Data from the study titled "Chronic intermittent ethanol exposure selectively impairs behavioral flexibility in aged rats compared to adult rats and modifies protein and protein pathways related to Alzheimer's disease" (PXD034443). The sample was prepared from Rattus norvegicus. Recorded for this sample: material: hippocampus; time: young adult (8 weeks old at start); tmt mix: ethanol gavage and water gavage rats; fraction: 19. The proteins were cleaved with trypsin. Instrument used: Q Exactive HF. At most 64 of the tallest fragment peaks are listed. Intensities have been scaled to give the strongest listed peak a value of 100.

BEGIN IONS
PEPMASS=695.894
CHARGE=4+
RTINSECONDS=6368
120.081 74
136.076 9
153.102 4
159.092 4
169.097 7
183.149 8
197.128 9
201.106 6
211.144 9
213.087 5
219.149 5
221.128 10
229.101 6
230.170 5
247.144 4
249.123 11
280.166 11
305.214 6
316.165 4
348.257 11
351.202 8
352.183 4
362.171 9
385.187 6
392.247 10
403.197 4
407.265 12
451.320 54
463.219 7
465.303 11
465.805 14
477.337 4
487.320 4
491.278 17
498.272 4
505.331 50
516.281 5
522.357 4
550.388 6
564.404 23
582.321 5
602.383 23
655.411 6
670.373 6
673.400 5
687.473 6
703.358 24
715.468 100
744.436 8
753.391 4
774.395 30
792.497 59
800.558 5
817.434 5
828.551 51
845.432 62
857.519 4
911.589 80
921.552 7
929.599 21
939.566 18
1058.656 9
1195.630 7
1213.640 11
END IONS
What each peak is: 451.320 [y1+ +K(tmtpro)] | 564.404 [y2+ +L] | 792.497 [y4+ +PM] | 939.566 [y5+ +F] | 491.278 [b2+ +(tmtpro)-GE] | 703.358 [b4+ +PD] | 774.395 [b5+ +A] | 845.432 [b6+ +A] | 1213.640 [b10+] | 1195.630 [b10-H2O+] | 817.434 [a6+] | 316.165 [internal PAF] | 403.197 [internal PAFS] | 516.281 [internal PAFSL] | 120.081 [imm F] | 305.214 [intact tag]
Proposed peptide: (tmtpro)-GEPDAAPLSAPAFSLIFPMLK(tmtpro)
Posterior probability: 90%
Molecular formula: C118[13C]14H208N24[15N]4O34S
Monoisotopic mass: 2779.5480 Da
Explained intensity: 39%
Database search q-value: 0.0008
Neutral mass: 2779.547 Da
Stretches of unproven order: G1-E2, P3-D4, P7-A10, P11-I16, P18-M19